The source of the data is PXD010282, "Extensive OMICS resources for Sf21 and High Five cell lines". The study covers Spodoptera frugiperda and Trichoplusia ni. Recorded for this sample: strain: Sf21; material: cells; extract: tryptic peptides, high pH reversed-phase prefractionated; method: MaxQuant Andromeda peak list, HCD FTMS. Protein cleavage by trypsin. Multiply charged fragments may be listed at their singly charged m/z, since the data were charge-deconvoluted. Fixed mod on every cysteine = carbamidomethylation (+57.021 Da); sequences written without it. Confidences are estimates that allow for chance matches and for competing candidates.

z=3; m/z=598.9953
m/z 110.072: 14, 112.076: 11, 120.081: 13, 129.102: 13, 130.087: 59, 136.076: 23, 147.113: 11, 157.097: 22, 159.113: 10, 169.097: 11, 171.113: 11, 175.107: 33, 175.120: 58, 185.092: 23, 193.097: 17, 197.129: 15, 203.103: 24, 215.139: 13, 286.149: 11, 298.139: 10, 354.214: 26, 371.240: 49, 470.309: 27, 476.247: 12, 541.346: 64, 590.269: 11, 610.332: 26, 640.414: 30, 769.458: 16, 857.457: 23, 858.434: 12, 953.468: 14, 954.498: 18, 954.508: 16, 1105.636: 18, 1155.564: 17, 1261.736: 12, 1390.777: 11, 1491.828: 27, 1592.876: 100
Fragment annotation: 175.120 [y1 +R], 371.240 [y3 +PV], 470.309 [y4 +V], 541.346 [y5 +A], 640.414 [y6 +V], 769.458 [y7 +E], 1105.636 [y11], 1261.736 [y12 +R], 1390.777 [y13 +E], 1491.828 [y14 +T], 1592.876 [y15 +T], 203.103 [b2 +TT], 858.434 [b8], 1155.564 [b11 +PAE], 354.214 [y3-NH3], 185.092 [b2-H2O], 175.107 [a2], 169.097 [int(PA)], 171.113 [int(VA)], 197.129 [int(VP)], 286.149 [int(ER)], 298.139 [int(PAE)]
Proposed sequence: TTTTERPAPAEVAVPVR
Estimated confidence: 99%
Other candidates: none close
Molecular formula: C77H131N23O26
Monoisotopic mass: 1793.9636 Da
Matched intensity: 65%
Backbone bonds with an ion: 12 of 16
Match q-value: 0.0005
Neutral mass: 1793.964 Da
Residues the ladder does not order: P7-A8, P9-A10, P15-V16